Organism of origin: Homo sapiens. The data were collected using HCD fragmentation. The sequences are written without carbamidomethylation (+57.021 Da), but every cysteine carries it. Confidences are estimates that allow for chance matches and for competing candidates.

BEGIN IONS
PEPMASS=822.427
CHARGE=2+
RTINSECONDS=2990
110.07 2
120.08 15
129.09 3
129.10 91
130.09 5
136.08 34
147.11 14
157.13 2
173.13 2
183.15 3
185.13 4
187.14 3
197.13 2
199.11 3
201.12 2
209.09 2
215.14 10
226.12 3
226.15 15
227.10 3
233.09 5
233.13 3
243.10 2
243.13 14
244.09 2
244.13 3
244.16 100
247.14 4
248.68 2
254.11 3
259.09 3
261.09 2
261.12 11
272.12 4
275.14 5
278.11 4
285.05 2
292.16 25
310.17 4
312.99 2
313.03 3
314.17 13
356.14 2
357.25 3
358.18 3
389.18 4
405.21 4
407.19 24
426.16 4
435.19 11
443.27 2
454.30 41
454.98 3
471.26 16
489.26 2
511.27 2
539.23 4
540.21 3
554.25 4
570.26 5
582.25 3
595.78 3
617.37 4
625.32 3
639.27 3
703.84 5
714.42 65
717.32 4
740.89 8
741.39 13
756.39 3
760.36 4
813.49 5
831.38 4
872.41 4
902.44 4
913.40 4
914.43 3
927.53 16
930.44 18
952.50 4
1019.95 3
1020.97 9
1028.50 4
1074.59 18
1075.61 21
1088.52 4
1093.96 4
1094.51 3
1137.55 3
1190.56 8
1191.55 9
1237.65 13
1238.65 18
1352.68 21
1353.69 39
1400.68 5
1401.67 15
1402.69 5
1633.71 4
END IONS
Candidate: YKDYFNVPYPLPK (confident)
PTMs: none
Elemental formula: C82H114N16O20
Backbone bonds with an ion: 12 of 12
Observed mass: 1642.839 Da
Order not shown by the fragments: none
Ion assignments:
147.11: y1
244.16: y2
357.25: y3
454.30: y4
617.37: y5
714.42: y6
813.49: y7
927.53: y8
1074.59: y9
1237.65: y10
1352.68: y11
740.89: y12 2+
292.16: b2
407.19: b3
570.26: b4
717.32: b5
831.38: b6
930.44: b7
1190.56: b9
595.78: b9 2+
1400.68: b11
129.10: y1-H2O
130.09: y1-NH3
226.15: y2-H2O
275.14: b2-NH3
389.18: b3-H2O
913.40: b7-NH3
902.44: a7
197.13: int(VP)
233.13: int(PY-CO)
244.13: int(KD)
261.12: int(PY)
358.18: int(PYP)
426.16: int(DYF)
471.26: int(PYPL)
540.21: int(DYFN)
120.08: Imm-F
136.08: Imm-Y
741.39: y12 2+ isotope
1191.55: b9 isotope
1238.65: y10 isotope